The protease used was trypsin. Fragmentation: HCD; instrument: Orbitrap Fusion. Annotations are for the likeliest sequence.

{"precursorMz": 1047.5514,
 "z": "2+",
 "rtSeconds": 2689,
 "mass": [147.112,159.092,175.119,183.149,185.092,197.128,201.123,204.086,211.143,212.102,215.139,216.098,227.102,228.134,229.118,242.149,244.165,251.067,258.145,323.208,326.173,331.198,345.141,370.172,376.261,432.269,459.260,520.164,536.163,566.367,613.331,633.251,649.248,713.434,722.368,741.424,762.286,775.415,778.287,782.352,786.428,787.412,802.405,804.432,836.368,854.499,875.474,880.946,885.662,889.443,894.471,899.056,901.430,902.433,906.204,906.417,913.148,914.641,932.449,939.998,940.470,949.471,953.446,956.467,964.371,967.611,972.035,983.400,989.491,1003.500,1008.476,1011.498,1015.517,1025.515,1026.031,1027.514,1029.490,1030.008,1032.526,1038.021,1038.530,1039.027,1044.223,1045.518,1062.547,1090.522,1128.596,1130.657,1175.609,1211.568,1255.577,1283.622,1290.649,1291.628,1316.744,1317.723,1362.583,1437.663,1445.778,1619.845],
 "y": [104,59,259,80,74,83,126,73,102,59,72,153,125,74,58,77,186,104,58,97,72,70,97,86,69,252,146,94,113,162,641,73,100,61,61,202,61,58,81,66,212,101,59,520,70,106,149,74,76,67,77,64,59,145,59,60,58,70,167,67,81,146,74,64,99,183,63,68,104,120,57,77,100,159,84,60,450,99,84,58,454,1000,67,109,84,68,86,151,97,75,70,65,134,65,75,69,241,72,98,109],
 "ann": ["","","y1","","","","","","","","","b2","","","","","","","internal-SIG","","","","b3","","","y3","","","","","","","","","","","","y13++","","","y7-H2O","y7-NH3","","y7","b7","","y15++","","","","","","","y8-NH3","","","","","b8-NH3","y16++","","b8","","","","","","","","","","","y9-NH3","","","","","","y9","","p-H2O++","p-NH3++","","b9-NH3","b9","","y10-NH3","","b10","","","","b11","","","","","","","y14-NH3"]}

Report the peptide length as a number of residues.
The peptide has 18 residues.

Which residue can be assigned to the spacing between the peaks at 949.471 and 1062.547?
The gap is 113.076, which matches leucine or isoleucine (L/I), residue mass 113.084.

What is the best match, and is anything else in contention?
NTELSYQLLLDSIGDRTR
Posterior probability: 99%